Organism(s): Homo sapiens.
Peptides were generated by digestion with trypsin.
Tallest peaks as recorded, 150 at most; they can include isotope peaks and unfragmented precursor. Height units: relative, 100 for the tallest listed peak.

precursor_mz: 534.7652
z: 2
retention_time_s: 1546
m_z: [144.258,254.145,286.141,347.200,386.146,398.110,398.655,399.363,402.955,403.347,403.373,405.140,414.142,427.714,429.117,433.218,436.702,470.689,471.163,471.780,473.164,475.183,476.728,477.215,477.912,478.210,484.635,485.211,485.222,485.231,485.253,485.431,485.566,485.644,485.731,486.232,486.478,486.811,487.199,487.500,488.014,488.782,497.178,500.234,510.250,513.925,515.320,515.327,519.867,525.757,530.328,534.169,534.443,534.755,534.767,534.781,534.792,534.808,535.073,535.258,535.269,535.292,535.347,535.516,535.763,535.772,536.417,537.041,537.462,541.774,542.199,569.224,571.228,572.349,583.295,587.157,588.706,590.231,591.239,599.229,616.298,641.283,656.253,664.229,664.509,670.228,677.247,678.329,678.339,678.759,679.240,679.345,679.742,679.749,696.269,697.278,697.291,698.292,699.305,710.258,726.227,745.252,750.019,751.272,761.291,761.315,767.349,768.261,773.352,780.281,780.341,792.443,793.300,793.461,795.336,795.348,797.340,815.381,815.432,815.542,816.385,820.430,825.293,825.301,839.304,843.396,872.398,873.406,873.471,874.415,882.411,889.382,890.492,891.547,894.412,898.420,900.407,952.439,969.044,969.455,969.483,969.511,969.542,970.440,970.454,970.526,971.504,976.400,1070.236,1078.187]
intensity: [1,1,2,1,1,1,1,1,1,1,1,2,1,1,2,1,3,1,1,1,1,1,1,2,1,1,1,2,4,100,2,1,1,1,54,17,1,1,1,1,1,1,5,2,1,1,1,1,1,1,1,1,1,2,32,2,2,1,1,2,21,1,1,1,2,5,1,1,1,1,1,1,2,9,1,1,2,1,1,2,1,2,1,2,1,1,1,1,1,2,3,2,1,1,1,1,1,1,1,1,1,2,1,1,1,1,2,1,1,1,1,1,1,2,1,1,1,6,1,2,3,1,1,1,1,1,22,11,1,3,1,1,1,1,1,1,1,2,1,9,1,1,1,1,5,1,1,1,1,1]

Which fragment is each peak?
515.320 y4, 572.349 y5, 815.381 y6, 872.398 y7, 436.702 y7++, 969.455 y8, 485.231 y8++, 254.145 b3, 497.178 b4, 795.336 b7, 894.412 b8, 952.439 y8-NH3, 767.349 a7, 525.757 p-H2O++, 534.767 p++, 398.110 int(PGY[Phospho]), 414.142 int(Y[Phospho]GL), 471.163 int(GY[Phospho]GL), 542.199 int(Y[Phospho]GLQ), 696.269 int(PGY[Phospho]GLQ), 697.278 int(PGY[Phospho]GLQ) isotope, 816.385 y6 isotope, 873.406 y7 isotope, 874.415 y7 2nd isotope

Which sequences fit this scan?
#1 VPGY[Phospho]GLQVR, 0.99

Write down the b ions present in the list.
b3, b4, b7 and b8.

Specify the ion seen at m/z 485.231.
Ion: y8++. m/z: 485.231. Corresponds to the last 8 residues (PGYGLQVR), charge 2+.